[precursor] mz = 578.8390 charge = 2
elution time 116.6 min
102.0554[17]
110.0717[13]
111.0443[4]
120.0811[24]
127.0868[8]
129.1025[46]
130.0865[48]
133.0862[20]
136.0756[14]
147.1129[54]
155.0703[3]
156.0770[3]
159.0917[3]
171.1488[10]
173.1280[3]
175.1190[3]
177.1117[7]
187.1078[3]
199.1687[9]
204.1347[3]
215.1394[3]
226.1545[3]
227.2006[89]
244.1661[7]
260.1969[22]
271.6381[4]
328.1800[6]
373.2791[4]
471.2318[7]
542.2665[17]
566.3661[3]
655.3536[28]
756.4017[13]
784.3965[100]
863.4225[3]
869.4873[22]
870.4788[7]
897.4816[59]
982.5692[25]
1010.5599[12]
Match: RQE[+57.0215]ALELIK
How sure: weak
Alternatives: [+57.0215]-RQEALELIK (very weak)
Same sequence; the site is what is uncertain.
Observed mass: 1155.663 Da
Explained peaks for the leading candidate: [(147.1129, "y1"), (260.1969, "y2"), (373.2791, "y3"), (471.2318, "b3"), (542.2665, "b4"), (271.6381, "b4^2"), (655.3536, "b5"), (328.1800, "b5^2"), (784.3965, "b6"), (897.4816, "b7"), (1010.5599, "b8"), (129.1025, "y1-H2O"), (130.0865, "y1-NH3"), (756.4017, "a6"), (869.4873, "a7"), (982.5692, "a8"), (102.0554, "immonium E")]

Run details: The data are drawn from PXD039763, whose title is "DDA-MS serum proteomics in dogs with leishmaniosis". The sample was prepared from Canis lupus familiaris. Conditions of this sample: material: serum; extract: SCX elution 100 mM NH4HCO3. Cleaved with trypsin. Which instrument? Q Exactive.